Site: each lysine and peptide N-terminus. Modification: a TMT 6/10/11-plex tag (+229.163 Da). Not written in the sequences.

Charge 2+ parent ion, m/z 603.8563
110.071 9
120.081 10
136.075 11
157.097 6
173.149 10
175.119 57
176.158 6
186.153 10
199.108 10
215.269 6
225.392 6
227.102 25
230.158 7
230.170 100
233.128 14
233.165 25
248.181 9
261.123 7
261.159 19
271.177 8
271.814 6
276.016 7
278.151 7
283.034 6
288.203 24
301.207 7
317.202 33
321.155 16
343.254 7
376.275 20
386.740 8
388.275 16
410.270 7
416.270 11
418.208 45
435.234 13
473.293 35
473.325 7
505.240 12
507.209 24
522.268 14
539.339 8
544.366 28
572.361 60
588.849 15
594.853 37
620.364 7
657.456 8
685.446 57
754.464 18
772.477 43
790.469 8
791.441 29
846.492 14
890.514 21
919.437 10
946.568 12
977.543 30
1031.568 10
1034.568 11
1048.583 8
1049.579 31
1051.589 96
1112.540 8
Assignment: SVGVISPYR - confident, 99%
Precursor error: +0.8 ppm
Explained intensity: 55%
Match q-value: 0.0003
Protein's organism: Canis lupus
Residues the ladder does not order: P7-Y8
Marked peaks: 136.08 imm. Y; 157.10 internal-VG; 175.12 y1; 230.17 cleaved tag; 233.13 internal-PY-CO; 261.12 internal-PY; 317.20 b1; 321.16 y2-NH3; 388.28 a2; 416.27 b2; 418.21 y3-NH3; 435.23 y3; 473.29 b3; 505.24 y4-NH3; 522.27 y4; 544.37 a4; 572.36 b4; 594.85 precursor-H2O++; 685.45 b5; 754.46 b6-H2O; 772.48 b6; 791.44 y7; 890.51 y8

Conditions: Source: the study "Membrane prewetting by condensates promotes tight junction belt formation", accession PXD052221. Sample organism: Canis lupus familiaris. Conditions of this sample: strain: MDCK-II. Cleaved with trypsin. The mass spectrometer was Orbitrap Fusion Lumos.